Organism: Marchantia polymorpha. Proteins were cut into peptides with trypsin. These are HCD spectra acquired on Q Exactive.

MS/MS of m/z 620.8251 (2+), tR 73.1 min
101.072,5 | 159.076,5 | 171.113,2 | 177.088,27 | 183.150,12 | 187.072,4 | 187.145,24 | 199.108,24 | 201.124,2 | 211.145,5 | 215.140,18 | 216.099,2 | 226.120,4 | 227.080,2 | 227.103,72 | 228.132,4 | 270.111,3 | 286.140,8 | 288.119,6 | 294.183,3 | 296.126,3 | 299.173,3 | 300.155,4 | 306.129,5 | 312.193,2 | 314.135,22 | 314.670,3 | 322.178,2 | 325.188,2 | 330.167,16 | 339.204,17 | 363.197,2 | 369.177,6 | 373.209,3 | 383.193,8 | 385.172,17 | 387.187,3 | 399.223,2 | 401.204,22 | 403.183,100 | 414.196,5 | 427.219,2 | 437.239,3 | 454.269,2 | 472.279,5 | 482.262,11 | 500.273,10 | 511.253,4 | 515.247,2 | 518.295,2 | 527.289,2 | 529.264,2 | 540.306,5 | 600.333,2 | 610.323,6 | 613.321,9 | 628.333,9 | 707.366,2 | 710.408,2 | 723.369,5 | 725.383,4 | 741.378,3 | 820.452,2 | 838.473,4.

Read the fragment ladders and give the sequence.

Precursor m/z 620.8251, charge 2+, neutral mass 1239.636 Da.

y ions in order from the C-terminus, measured from water plus a proton (19.018):
y2 177.088: +158.070 = a gap, perhaps A + S, or G + T
y3 306.129: +129.041 = E
y4 403.183: +97.054 = P
y6 613.321: +210.138 = a gap, perhaps L/I + P
y7 741.378: +128.057 = Q
From the final y ion to the whole peptide (MH+): 499.26 = a gap, left open

b ions in order from the N-terminus, measured from a proton (1.007):
b2 215.140: +214.133 = a gap, perhaps L/I + T
b3 330.167: +115.027 = D
b4 401.204: +71.037 = A
b5 500.273: +99.069 = V
b6 628.333: +128.060 = Q
b7 725.383: +97.050 = P
b8 838.473: +113.090 = L/I

From these steps alone: [214.133]DAVQPLPE[158.070]. Read L as L or I.

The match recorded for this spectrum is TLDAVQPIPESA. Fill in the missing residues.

- TL: calculated 214.132, observed 214.133
- SA: calculated 158.069, observed 158.070
Peptide mass: 1239.635 Da (calculated).

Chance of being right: 0.99
Fragment annotation: {"101.072": "Q immonium", "159.076": "y2-H2O", "171.113": "int(AV)", "177.088": "y2", "183.150": "int(PI-CO)", "187.072": "int(DA)", "187.145": "a2", "199.108": "int(PE-CO)", "211.145": "int(PI)", "215.140": "b2", "226.120": "int(QP)", "227.103": "int(PE)", "286.140": "int(DAV)", "288.119": "y3-H2O", "296.126": "int(PES-H2O)", "299.173": "int(AVQ)", "300.155": "int(LDA)", "306.129": "y3", "314.135": "int(PES)", "325.188": "int(VQP)", "330.167": "b3", "339.204": "int(QPI)", "373.209": "a4", "383.193": "b4-H2O", "385.172": "y4-H2O", "399.223": "int(LDAV)", "401.204": "b4", "403.183": "y4", "427.219": "int(IPES)", "437.239": "int(PIPE)", "472.279": "a5", "482.262": "b5-H2O", "500.273": "b5", "600.333": "a6", "610.323": "b6-H2O", "613.321": "y6", "628.333": "b6", "723.369": "y7-H2O", "725.383": "b7", "741.378": "y7", "820.452": "b8-H2O", "838.473": "b8"}